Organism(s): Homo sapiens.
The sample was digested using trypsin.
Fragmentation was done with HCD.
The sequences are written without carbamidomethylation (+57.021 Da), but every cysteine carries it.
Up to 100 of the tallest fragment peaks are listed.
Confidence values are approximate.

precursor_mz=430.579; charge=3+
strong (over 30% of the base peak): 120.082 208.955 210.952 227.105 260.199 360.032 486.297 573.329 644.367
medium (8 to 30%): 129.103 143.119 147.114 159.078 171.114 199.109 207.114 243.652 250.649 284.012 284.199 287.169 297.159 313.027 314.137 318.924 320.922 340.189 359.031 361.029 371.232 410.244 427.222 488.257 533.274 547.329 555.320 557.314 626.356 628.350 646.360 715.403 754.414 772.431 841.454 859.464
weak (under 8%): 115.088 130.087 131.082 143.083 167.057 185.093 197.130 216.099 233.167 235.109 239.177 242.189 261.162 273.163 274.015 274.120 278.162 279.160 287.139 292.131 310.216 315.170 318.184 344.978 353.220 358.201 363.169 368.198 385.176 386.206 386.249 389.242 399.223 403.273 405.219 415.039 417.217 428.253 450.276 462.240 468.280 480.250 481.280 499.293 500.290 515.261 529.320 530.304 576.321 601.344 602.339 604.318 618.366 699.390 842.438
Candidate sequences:
  LGLFSGAASPELK (0.99)
Modified residues: none
Formula: C59H96N14O18
Explained intensity: 62%
Bond coverage: 11 of 12
Source protein: Zinc finger and BTB domain-containing protein 39 (ZBTB39, O15060)
Protein positions: 440-452
Protein's organism: Homo sapiens
Precursor neutral mass: 1288.715 Da
Fragment ions: 147.114 is y1; 260.199 is y2; 389.242 is y3; 486.297 is y4; 243.652 is y4^2; 573.329 is y5; 287.169 is y5^2; 644.367 is y6; 715.403 is y7; 772.431 is y8; 859.464 is y9; 171.114 is b2; 284.199 is b3; 646.360 is b7; 129.103 is y1-H2O; 130.087 is y1-NH3; 242.189 is y2-H2O; 371.232 is y3-H2O; 555.320 is y5-H2O; 278.162 is y5-H2O^2; 626.356 is y6-H2O; 754.414 is y8-H2O; 841.454 is y9-H2O; 842.438 is y9-NH3; 500.290 is b5-H2O; 557.314 is b6-H2O; 628.350 is b7-H2O; 699.390 is b8-H2O; 143.119 is a2; 618.366 is a7; 115.088 is AA-CO internal; 131.082 is AS-CO internal; 143.083 is AA internal; 159.078 is AS internal; 185.093 is SP internal; 199.109 is PE-CO internal; 207.114 is FS-CO internal; 216.099 is SGA internal; 227.105 is PE internal; 233.167 is LF-CO internal; 235.109 is FS internal; 261.162 is LF internal; 274.120 is FSG-H2O internal; 287.139 is SGAA internal; 292.131 is FSG internal; 314.137 is SPE internal; 318.184 is GLF internal; 340.189 is PEL internal; 363.169 is FSGA internal; 385.176 is ASPE internal; 405.219 is GLFS internal; 427.222 is SPEL internal; 120.082 is imm(F)